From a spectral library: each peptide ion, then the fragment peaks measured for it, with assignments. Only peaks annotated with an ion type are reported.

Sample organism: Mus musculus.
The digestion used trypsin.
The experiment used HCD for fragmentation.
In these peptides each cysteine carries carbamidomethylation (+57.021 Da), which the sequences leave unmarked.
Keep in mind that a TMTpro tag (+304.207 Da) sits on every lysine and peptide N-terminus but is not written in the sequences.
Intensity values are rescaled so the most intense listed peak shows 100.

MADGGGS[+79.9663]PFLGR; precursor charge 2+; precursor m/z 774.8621
175.118 14 y1
232.140 15 y2
305.214 14 intact tag
345.223 10 y3
408.259 10 a1
436.253 22 b1
507.290 7 b2
589.344 91 y5
622.317 23 b3
725.873 100 precursor-H3PO4^2
736.361 10 b5
793.382 7 b6
829.429 54 y9-H3PO4
862.402 34 b7-H3PO4
1015.493 13 y11-H3PO4
Assignment confidence: 99%

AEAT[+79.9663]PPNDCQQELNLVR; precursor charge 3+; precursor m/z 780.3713
175.118 23 y1
274.187 14 y2
305.213 9 intact tag
327.129 7 int(PND)
376.250 27 b1
387.270 13 y3
424.182 14 int(PPND)
484.286 8 y4-NH3
501.313 24 y4
505.293 50 b2
576.330 35 b3
614.397 28 y5
659.366 100 b4-H3PO4
743.438 25 y6
756.419 9 b5-H3PO4
791.884 8 y13^2
871.496 26 y7
982.529 9 y8-NH3
999.555 10 y8
1159.583 15 y9
1160.588 18 y9+i
1274.609 13 y10
1275.615 16 y10+i
1388.653 7 y11
1468.685 8 y12-NH3
1469.682 11 y12-NH3+i
1485.707 16 y12
Assignment confidence: 99%

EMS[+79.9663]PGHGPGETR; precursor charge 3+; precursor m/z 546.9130
110.071 45 immonium H
167.092 8 int(GH-CO)
175.119 10 y1
195.087 7 int(GH)
276.166 41 y2
305.213 5 intact tag
377.185 19 y7^2
434.256 23 b1
454.221 7 y9^2
462.230 6 y4
463.229 10 b6-H3PO4^2
514.254 18 precursor-H3PO4^3
554.253 9 y11-H3PO4^2
559.282 55 y5
565.298 6 b2
598.291 7 y6-H2O
599.277 15 y6-NH3
616.304 100 y6
634.318 34 b3-H3PO4
731.370 9 b4-H3PO4
753.361 14 y7
788.391 42 b5-H3PO4
810.384 14 y8
907.436 12 y9
1107.497 8 y11-H3PO4
Assignment confidence: 99%

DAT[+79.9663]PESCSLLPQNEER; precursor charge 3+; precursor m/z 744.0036
175.119 13 y1
226.118 6 int(PQ)
227.102 6 int(PE)
304.161 7 y2
386.682 15 y6^2
420.241 9 b1
491.278 8 b2
547.246 7 y4
574.314 50 b3-H3PO4
672.291 7 b3
675.304 7 y5
755.330 8 y6-NH3
772.357 100 y6
800.409 8 b5-H3PO4
885.440 24 y7
898.386 9 b5
967.407 5 b6-H2O
998.524 8 y8
1085.556 10 y9
1332.617 5 y11
Assignment confidence: 99%